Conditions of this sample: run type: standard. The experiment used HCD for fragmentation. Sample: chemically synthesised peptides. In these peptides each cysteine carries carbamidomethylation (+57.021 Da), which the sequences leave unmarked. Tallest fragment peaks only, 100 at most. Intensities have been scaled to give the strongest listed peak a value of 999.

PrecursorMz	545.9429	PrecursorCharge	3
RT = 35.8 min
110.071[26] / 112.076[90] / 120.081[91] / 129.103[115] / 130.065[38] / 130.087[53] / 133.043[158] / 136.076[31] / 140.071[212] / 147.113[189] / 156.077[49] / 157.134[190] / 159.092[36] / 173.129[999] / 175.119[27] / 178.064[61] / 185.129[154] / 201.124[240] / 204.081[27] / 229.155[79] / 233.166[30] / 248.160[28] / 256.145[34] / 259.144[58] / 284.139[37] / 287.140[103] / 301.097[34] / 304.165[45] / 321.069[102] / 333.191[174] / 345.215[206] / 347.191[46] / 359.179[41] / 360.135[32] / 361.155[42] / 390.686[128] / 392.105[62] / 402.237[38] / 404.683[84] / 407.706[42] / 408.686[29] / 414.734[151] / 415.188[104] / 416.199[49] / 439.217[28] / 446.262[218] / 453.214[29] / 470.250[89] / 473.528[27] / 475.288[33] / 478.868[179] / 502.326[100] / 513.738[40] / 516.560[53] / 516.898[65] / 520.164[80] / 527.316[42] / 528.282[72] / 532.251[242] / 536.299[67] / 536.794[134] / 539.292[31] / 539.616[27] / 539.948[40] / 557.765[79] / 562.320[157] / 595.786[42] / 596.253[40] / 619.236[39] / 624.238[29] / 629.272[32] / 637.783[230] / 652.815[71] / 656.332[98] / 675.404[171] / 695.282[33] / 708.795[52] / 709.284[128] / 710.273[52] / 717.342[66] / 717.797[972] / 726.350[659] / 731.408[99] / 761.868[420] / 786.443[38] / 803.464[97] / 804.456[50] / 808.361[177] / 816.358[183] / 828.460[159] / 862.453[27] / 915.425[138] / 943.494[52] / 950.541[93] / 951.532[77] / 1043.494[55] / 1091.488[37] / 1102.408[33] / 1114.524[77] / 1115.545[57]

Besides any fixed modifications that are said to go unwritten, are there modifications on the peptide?
No, there is none to report.

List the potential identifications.
LAFRCCPWVTPTK
Match confidence: very high, 99%

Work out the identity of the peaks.
y1	147.113
y2	248.160
y3	345.215
y4	446.262
y6	731.408
y7	828.460
y7++	414.734
y10++	652.815
y11++	726.350
y12++	761.868
b2	185.129
b6	808.361
b6++	404.683
b7++	453.214
b8	1091.488
b9++	595.786
y1-H2O	129.103
y1-NH3	130.087
y5-H2O	527.316
y11-H2O++	717.342
a2	157.134
int(FRCC)	624.238
imm F	120.081
imm C(cam)	133.043
imm W	159.092

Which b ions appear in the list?
b2, b6, b7, b8 and b9.

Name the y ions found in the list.
y1, y2, y3, y4, y6, y7, y10, y11 and y12.